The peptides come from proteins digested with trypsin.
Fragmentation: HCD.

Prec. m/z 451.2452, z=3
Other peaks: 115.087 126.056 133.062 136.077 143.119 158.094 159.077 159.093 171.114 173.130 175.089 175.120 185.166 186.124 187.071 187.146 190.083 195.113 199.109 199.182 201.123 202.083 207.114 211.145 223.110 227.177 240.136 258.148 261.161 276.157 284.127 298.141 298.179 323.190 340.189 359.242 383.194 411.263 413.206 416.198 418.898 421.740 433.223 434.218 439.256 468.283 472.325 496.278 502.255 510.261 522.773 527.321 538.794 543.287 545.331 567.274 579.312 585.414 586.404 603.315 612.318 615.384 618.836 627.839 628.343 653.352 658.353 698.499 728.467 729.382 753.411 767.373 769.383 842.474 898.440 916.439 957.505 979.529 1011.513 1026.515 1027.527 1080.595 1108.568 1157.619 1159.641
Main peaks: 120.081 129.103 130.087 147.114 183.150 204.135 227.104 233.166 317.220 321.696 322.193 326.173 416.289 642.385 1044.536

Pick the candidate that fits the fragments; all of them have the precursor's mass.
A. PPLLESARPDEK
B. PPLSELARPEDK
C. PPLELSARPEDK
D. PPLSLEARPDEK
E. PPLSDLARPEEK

PPLSDLARPEEK (E).

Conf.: 99%
Annotated peaks: 147.114 -> y1 | 276.157 -> y2 | 502.255 -> y4 | 658.353 -> y5 | 729.382 -> y6 | 842.474 -> y7 | 421.740 -> y7 2+ | 957.505 -> y8 | 1044.536 -> y9 | 522.773 -> y9 2+ | 1157.619 -> y10 | 579.312 -> y10 2+ | 627.839 -> y11 2+ | 418.898 -> y11 3+ | 195.113 -> b2 | 510.261 -> b5 | 538.794 -> b10 2+ | 603.315 -> b11 2+ | 129.103 -> y1-H2O | 130.087 -> y1-NH3 | 258.148 -> y2-H2O | 1026.515 -> y9-H2O | 618.836 -> y11-H2O 2+ | 628.343 -> y11 2+ isotope | 1027.527 -> y9-H2O isotope